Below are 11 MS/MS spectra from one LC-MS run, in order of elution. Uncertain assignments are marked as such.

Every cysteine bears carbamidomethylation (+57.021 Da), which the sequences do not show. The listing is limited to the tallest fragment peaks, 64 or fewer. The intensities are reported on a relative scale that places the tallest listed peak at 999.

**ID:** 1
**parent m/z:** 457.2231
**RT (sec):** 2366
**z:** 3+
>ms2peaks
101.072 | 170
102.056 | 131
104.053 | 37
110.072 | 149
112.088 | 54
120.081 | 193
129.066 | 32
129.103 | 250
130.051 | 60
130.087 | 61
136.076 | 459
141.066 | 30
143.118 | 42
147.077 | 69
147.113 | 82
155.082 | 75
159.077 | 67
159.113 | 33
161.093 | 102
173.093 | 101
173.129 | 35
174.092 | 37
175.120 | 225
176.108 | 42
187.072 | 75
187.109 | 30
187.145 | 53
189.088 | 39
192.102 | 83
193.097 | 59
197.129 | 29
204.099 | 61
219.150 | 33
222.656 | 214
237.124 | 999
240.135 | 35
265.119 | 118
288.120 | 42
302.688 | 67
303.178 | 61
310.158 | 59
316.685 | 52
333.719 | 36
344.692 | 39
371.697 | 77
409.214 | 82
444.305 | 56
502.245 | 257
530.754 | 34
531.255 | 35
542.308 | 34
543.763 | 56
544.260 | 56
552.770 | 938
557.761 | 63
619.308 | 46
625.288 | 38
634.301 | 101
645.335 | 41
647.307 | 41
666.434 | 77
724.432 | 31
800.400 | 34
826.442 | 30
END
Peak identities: 175.120 y1 +R, 444.305 y3 +LR, 222.656 y3^2, 344.692 y5^2 +ED, 409.214 y6^2 +E, 502.245 y8^2 +GE, 552.770 y9^2 +T, 634.301 y10^2 +Y, 265.119 b2 +TY, 542.308 y4-17, 800.400 y6-17, 543.763 y9-18^2, 544.260 y9-17^2, 237.124 a2, 141.066 int(TG-18), 159.077 int(TG), 187.072 int(GE), 288.120 int(TGE), 102.056 immonium E, 112.088 immonium R-17, 136.076 immonium Y
Peptide call: TYTGEEEDLRR via the M+1 peak [99%]
PTMs: none; From protein: Cathepsin L (NEMVEDRAFT_v1g180651, A7RPY5)

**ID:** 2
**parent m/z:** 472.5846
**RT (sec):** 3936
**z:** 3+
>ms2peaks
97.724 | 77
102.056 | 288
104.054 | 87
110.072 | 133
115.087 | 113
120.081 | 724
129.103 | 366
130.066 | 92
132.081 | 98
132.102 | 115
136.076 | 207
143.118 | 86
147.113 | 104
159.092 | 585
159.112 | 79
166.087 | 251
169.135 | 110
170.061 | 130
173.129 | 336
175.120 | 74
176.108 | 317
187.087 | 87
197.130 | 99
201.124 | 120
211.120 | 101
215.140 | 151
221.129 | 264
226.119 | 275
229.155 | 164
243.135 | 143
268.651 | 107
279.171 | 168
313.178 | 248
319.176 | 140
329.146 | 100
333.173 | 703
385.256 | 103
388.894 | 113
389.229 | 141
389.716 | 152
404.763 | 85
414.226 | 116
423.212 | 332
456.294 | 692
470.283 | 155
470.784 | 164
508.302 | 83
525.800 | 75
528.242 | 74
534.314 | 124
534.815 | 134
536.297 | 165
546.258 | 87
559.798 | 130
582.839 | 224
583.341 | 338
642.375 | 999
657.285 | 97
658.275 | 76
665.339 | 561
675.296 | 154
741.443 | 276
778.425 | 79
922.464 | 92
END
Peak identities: 132.102 y1 +L, 229.155 y2 +P, 385.256 y3 +R, 456.294 y4 +A, 642.375 y5 +W, 741.443 y6 +V, 166.087 b3^2 +SKD, 546.258 b5 +NT, 675.296 b6 +E, 313.178 y5-17^2, 528.242 b5-18, 657.285 b6-18, 658.275 b6-17, 329.146 b6-18^2, 414.226 int(WAR), 102.056 immonium E, 159.092 immonium W
Peptide call: SKDNTEVWARPL [99%]
PTMs: none; From protein: Alpha-galactosidase (NEMVEDRAFT_v1g170108, A7SFR2); Cleavage: one end was not made by the enzyme

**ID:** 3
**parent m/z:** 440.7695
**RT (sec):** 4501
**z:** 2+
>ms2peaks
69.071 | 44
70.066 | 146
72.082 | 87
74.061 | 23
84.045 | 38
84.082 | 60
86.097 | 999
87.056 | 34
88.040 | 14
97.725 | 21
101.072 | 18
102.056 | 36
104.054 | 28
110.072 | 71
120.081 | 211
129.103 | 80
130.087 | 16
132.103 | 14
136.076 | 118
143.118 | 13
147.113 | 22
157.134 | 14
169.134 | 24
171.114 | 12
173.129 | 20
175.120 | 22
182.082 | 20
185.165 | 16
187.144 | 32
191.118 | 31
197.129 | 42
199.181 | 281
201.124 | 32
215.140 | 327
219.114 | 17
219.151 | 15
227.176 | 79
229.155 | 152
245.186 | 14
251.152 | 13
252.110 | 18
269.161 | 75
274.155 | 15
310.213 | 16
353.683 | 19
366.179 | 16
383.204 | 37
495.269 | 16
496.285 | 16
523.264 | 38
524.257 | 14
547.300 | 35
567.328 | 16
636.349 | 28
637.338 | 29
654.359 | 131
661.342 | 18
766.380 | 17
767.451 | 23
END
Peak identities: 132.103 y1 +L, 383.204 y3 +HN, 496.285 y4 +L, 567.328 y5 +A, 201.124 b2 +SI, 366.179 y3-17, 173.129 a2, 86.097 immonium L/I, 87.056 immonium N, 110.072 immonium H
Peptide call: SIIALHNL [65%] / another sequence or form [35%]

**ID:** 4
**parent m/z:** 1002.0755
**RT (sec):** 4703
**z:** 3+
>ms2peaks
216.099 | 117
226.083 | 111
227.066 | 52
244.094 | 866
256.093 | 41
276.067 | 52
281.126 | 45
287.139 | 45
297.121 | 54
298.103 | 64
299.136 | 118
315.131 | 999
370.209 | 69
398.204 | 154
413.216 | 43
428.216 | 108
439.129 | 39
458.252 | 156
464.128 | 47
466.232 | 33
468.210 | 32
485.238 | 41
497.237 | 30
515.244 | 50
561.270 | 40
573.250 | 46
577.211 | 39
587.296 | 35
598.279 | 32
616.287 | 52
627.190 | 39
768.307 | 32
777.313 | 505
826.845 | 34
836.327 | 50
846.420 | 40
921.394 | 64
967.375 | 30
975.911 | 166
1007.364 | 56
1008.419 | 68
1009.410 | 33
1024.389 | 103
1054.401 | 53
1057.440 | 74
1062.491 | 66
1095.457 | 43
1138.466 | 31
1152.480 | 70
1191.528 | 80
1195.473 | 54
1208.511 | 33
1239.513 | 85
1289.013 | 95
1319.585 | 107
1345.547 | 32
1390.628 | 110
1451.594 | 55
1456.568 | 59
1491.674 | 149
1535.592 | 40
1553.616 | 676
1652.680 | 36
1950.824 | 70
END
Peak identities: 413.216 y3 +HEK, 573.250 y4 +C, 921.394 y8, 1008.419 y9 +S, 1095.457 y10 +S, 1152.480 y11 +G, 1239.513 y12 +S, 1456.568 y14 +GC, 1553.616 y15 +P, 777.313 y15^2, 1652.680 y16 +V, 826.845 y16^2, 1950.824 y19 +PSN, 975.911 y19^2, 1057.440 y20^2 +Y, 1289.013 y24^2, 1345.547 y25^2 +I, 244.094 b2 +NE, 315.131 b3 +A, 428.216 b4 +I, 485.238 b5 +G, 1054.401 b9, 1451.594 b13, 768.307 y15-18^2, 226.083 b2-18, 227.066 b2-17, 297.121 b3-18, 298.103 b3-17, 468.210 b5-17, 216.099 a2, 287.139 a3, 276.067 int(CD), 281.126 int(PSN-18), 299.136 int(PSN), 398.204 int(PSNV), 439.129 int(CDY), 464.128 int(GMCD)
Peptide call: NEAIGMCDYPSNVPGCSGSSGSGFCHEK [99%]
PTMs: only the fixed ones; From protein: Chitin-binding type-2 domain-containing protein (NEMVEDRAFT_v1g180912, A7RQV4); Cleavage: one end was not made by the enzyme

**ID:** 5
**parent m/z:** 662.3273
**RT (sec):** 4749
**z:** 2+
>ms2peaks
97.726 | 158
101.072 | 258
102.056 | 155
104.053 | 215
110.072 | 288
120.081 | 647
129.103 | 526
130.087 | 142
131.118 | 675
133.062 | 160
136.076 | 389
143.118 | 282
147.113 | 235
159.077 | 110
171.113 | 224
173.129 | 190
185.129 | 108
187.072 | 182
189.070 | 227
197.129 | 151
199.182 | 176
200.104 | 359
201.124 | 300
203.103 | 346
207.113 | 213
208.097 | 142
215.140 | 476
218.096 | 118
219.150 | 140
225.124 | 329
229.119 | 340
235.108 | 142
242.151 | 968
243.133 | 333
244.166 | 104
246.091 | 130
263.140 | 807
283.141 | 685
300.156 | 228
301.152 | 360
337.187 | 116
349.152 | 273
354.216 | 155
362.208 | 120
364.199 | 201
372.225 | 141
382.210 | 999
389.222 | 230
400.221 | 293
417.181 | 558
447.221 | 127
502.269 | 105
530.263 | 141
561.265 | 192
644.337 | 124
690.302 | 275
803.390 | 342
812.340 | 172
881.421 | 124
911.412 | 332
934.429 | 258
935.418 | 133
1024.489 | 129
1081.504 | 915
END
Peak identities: 147.113 y1 +K, 447.221 y4 +GNE, 561.265 y5 +N, 690.302 y6 +E, 803.390 y7 +I, 934.429 y8 +M, 1081.504 y9 +F, 242.151 b2 +LQ, 389.222 b3 +F, 129.103 y1-18, 130.087 y1-17, 225.124 b2-17, 101.072 immonium Q, 102.056 immonium E, 104.053 immonium M, 120.081 immonium F
Peptide call: LQFMIENGNEK via the M+1 peak [99%]
PTMs: none; From protein: Uncharacterized protein (NEMVEDRAFT_v1g85128, A7RKJ9)

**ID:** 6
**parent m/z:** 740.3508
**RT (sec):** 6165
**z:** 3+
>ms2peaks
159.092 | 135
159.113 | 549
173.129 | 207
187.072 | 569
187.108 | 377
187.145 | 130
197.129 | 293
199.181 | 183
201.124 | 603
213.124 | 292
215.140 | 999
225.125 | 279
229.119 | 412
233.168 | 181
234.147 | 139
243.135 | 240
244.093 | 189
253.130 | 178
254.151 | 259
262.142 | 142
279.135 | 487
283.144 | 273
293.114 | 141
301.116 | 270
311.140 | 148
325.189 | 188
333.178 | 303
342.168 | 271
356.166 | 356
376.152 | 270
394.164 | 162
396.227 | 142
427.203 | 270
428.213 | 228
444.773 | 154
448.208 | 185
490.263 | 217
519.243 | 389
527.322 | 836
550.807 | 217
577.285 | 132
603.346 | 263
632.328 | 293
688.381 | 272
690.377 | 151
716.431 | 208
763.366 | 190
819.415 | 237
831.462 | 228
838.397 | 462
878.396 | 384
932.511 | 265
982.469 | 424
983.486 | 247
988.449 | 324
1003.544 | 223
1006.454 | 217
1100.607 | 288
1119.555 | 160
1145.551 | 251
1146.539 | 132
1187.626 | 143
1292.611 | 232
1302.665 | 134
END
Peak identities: 262.142 y2 +DK, 333.178 y3 +A, 448.208 y4 +D, 519.243 y5 +A, 632.328 y6 +I, 763.366 y7 +M, 878.396 y8 +D, 1006.454 y9 +Q, 838.397 y15^2, 988.449 y18^2 +GEN, 243.135 b2 +EL, 225.125 b2-18, 215.140 a2, 301.116 int(GEN), 428.213 int(PSDK)
Peptide call: ELGENPSDKEIQDMIADADK via the M+1 peak [98%]
PTMs: none; From protein: EF-hand domain-containing protein (NEMVEDRAFT_v1g247005, A7SRU9)

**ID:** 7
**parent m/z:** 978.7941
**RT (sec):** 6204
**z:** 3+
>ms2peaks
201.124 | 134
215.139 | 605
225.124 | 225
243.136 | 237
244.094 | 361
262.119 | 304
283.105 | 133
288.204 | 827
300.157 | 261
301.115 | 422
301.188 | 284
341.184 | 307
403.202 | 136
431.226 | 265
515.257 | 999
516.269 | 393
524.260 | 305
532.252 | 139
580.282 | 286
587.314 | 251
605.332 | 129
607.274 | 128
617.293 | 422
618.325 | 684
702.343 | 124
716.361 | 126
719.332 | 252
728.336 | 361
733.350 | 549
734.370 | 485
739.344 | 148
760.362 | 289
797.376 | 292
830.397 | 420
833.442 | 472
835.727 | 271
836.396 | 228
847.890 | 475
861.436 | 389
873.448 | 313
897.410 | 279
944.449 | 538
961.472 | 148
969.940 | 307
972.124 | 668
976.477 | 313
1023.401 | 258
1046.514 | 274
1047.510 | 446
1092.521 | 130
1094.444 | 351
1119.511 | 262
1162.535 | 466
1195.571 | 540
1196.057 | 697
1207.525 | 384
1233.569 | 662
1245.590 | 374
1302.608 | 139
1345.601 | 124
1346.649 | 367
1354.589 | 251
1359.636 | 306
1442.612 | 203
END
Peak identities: 288.204 y2 +IR, 618.325 y6, 733.350 y7 +D, 861.436 y8 +K, 431.226 y8^2, 976.477 y9 +D, 1047.510 y10 +A, 524.260 y10^2, 1162.535 y11 +D, 1233.569 y12 +A, 617.293 y12^2, 1346.649 y13 +I, 739.344 y14^2 +M, 1195.571 y22^2, 1345.601 y25^2 +GEN, 897.410 y25^3, 243.136 b2 +EL, 300.157 b3 +G, 728.336 b13^2, 515.257 y10-18^2, 225.124 b2-18, 719.332 b13-18^2, 969.940 b18-18^2, 215.139 a2, 972.124 precursor-18^3, 244.094 int(EN), 283.105 int(GEN-18), 301.115 int(GEN)
Peptide call: ELGENPSDKEIQDMIADADKDGSGEIR via the M+2 peak [90%] / ELGENPSDKEIQ[Deamidated]DMIADADKDGSGEIR via the M+1 peak [5%]
The extra dalton could be deamidation or an isotope peak.
PTMs: none; From protein: EF-hand domain-containing protein (NEMVEDRAFT_v1g247005, A7SRU9)

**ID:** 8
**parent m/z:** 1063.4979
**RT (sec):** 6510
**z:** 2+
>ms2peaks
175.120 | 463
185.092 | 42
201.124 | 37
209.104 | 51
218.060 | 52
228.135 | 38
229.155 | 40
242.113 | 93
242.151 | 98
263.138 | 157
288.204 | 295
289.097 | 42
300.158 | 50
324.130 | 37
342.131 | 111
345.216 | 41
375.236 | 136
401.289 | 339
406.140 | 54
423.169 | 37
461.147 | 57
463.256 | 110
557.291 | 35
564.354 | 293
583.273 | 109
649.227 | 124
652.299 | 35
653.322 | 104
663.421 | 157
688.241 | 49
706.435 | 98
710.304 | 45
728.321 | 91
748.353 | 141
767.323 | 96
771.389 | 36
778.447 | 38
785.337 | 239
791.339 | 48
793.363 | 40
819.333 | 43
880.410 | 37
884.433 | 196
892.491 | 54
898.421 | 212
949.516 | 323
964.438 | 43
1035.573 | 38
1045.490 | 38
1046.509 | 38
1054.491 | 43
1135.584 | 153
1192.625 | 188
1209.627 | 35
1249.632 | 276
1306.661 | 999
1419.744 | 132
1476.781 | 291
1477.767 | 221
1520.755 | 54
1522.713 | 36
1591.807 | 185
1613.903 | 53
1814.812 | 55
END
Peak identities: 175.120 y1 +R, 288.204 y2 +I, 401.289 y3 +I, 564.354 y4 +Y, 663.421 y5 +V, 778.447 y6 +D, 892.491 y7 +N, 949.516 y8 +G, 1135.584 y9 +W, 1192.625 y10 +G, 1249.632 y11 +G, 1306.661 y12 +G, 1419.744 y13 +L, 1476.781 y14 +G, 1591.807 y15 +D, 406.140 b4, 649.227 b6 +QD, 819.333 b8 +GL, 688.241 b7-18, 791.339 a8, 1054.491 precursor-17^2, 218.060 int(GC), 228.135 int(GLG), 263.138 int(VY), 289.097 int(CQ), 461.147 int(GCQD)
Peptide call: TSGCQDGLGGGWGNDVYIIR via the M+1 peak [99%]
PTMs: only the fixed ones; From protein: Uncharacterized protein (NEMVEDRAFT_v1g198667, A7RL30)

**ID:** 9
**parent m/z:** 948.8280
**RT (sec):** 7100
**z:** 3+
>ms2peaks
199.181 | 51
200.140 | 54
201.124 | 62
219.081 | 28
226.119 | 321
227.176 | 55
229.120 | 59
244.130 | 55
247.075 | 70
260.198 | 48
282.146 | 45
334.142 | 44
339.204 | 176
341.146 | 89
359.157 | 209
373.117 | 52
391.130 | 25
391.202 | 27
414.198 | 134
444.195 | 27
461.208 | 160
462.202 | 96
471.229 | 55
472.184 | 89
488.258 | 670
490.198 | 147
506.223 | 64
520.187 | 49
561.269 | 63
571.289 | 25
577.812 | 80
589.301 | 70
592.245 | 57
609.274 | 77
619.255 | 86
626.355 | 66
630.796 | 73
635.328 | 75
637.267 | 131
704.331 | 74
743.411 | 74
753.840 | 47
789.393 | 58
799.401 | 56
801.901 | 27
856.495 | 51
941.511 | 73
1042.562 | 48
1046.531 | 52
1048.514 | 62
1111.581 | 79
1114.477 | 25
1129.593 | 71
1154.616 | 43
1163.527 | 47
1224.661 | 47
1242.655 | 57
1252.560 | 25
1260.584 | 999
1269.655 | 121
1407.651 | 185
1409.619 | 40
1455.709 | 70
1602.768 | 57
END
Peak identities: 260.198 y2 +LK, 626.355 y5 +HQT, 941.511 y8 +DTV, 1154.616 y11 +GGV, 577.812 y11^2, 1269.655 y12 +N[Deamidated], 635.328 y12^2, 1455.709 y14 +GE, 1602.768 y15 +F, 801.901 y15^2, 743.411 b6, 856.495 b7 +L, 1042.562 b9 +GE, 1129.593 b10 +S, 1111.581 b10-18, 1224.661 b11-18
Peptide call: KWIDTVLGESIFGEN[Deamidated]GGVDTVHQTLK [90%]
PTMs: deamidation on N15; From protein: Calponin-homology (CH) domain-containing protein (NEMVEDRAFT_v1g88915, A7RPB8)

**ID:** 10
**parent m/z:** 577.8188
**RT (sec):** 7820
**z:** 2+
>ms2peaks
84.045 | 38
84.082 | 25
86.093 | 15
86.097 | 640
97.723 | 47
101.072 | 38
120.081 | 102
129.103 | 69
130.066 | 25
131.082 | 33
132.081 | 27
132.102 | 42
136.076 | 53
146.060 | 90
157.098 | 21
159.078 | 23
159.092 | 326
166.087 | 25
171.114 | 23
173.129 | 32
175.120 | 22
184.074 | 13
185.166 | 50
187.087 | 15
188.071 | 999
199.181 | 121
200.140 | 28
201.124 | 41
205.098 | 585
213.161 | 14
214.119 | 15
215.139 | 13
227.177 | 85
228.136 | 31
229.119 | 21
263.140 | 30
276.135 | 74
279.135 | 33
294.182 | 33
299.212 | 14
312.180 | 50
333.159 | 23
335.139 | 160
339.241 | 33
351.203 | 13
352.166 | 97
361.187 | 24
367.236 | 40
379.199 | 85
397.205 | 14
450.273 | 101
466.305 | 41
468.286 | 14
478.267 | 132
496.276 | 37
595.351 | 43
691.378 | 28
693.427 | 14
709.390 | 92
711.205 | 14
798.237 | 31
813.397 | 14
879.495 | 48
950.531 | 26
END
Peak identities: 205.098 y1 +W, 276.135 y2 +A, 333.159 y3 +G, 397.205 b4, 496.276 b5 +V, 595.351 b6 +V, 709.390 b8 +GG, 879.495 b10 +IG, 950.531 b11 +A, 187.087 y1-18, 379.199 b4-18, 478.267 b5-18, 691.378 b8-18, 468.286 a5, 129.103 int(GV-28), 157.098 int(GV), 171.114 int(LG), 214.119 int(VGG), 228.136 int(GGI), 367.236 int(PLGV), 466.305 int(PLGVV), 84.045 immonium E-18, 86.097 immonium L/I, 159.092 immonium W
Peptide call: EPLGVVGGIGAW [99%]
PTMs: none; From protein: Aldehyde dehydrogenase domain-containing protein (NEMVEDRAFT_v1g192075, A7SPJ4); Cleavage: one end was not made by the enzyme

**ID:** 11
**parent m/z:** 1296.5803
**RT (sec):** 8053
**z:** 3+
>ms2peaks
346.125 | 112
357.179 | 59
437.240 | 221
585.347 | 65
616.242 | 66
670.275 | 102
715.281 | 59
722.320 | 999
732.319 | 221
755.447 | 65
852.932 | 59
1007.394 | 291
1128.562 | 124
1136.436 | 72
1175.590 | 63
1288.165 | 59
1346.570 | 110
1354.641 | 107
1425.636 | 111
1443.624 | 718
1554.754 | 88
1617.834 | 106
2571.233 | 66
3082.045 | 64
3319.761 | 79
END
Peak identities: 1007.394 y10, 1136.436 y11 +E, 1346.570 y13 +PL, 1443.624 y14 +P, 722.320 y14^2, 585.347 b6, 755.447 b8 +GI, 1128.562 b11 +DEE, 1354.641 b13 +PE, 1554.754 b15 +AE, 1425.636 y14-18, 346.125 int(TED), 357.179 int(ADAV), 437.240 int(PPLE)
Peptide call: MIGLGLGIDEEPEAEGADAVTEDMPPLEGDDANDDASK via the M+1 peak [60%] / another sequence or form [40%]

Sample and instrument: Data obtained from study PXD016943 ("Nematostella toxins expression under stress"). Taxonomy: Nematostella vectensis. The proteins had been digested by trypsin. Instrument: Q Exactive (fragmentation by HCD).